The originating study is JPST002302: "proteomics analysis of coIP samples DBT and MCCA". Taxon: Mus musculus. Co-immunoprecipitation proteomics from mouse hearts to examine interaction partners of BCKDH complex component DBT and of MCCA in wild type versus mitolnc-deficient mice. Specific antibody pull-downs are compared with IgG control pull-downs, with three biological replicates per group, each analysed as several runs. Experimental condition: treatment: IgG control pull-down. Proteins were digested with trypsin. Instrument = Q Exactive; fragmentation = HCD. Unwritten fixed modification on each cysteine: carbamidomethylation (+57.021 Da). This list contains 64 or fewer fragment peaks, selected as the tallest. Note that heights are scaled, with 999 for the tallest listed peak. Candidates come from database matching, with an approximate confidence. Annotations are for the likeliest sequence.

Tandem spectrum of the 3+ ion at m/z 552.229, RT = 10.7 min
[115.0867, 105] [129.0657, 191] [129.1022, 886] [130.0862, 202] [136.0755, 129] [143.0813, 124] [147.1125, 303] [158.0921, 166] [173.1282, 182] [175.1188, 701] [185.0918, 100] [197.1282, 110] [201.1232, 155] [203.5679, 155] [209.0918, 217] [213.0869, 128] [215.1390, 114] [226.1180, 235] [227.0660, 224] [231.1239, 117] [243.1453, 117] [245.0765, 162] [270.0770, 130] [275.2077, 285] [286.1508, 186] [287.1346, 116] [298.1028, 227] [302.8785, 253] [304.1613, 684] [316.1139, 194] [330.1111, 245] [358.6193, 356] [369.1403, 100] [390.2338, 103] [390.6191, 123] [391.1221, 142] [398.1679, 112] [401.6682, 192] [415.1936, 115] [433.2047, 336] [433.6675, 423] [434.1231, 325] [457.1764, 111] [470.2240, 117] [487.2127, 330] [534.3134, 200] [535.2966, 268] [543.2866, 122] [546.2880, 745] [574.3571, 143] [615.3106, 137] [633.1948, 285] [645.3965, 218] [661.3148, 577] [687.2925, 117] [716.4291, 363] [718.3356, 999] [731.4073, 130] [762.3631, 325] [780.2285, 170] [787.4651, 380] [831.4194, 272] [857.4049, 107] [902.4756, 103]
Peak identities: y4 546.2880, y1 175.1188, y2 304.1613, y5 661.3148, y3 433.2047, y6 762.3631, b5 633.1948, b2-NH3 226.1180, y2-H2O 286.1508, b6 780.2285, y1-NH3 158.0921, b6++ 390.6191, b2 243.1453, y2-NH3 287.1346, y3-H2O 415.1936
Match: NKHEAM(ox)ITDLEER and an iron(III) ion in place of three protons (+52.911 Da), position not fixed by the fragments
Posterior probability: 90%
From protein: Myosin-9 (Myh9, Q8VDD5)
Location: 1023-1035